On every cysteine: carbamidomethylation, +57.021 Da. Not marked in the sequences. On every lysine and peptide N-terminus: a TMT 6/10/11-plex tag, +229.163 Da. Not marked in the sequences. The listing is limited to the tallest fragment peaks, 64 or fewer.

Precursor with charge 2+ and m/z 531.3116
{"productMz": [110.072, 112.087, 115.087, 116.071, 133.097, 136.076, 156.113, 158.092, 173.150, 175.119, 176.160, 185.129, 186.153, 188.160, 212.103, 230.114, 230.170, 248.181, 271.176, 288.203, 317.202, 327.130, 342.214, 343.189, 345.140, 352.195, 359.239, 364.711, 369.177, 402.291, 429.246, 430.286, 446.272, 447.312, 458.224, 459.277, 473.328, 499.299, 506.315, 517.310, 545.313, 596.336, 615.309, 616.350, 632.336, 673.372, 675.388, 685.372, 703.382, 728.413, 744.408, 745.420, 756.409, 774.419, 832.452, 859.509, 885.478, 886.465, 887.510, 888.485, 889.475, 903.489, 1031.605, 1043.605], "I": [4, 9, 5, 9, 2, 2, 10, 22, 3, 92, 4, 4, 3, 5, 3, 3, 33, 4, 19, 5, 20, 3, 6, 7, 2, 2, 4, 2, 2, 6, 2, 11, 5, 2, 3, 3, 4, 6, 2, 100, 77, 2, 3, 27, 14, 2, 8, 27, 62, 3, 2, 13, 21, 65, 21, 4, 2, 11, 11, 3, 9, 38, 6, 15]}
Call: SIDASALR
Probability: 60%
Lower-ranked matches: SIDASAIR [35%]
Measured neutral mass: 1060.609 Da
Peak assignments for the leading candidate: 175.119 -> y(1), 288.203 -> y(2), 359.239 -> y(3), 446.272 -> y(4), 517.310 -> y(5), 632.336 -> y(6), 745.420 -> y(7), 317.202 -> b(1), 430.286 -> b(2), 545.313 -> b(3), 616.350 -> b(4), 703.382 -> b(5), 774.419 -> b(6), 887.510 -> b(7), 158.092 -> y(1)-NH3, 271.176 -> y(2)-NH3, 342.214 -> y(3)-NH3, 429.246 -> y(4)-NH3, 499.299 -> y(5)-H2O, 615.309 -> y(6)-NH3, 685.372 -> b(5)-H2O, 756.409 -> b(6)-H2O, 402.291 -> a(2), 675.388 -> a(5), 859.509 -> a(7), 185.129 -> int(AL), 212.103 -> int(ASA-H2O), 230.114 -> int(ASA), 345.140 -> int(DASA), 112.087 -> Imm-R-NH3, 230.170 -> intact tag

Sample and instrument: The sample comes from Staphylococcus aureus. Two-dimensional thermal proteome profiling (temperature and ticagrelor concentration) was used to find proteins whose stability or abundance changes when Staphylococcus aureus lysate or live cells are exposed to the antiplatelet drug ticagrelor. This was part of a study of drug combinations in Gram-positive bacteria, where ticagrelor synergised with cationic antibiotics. Sample details: tmt mix: ticagrelor doses and temperatures (2D thermal proteome profiling). Peptides were produced with trypsin as the protease. Mass spectrometer used: Q Exactive.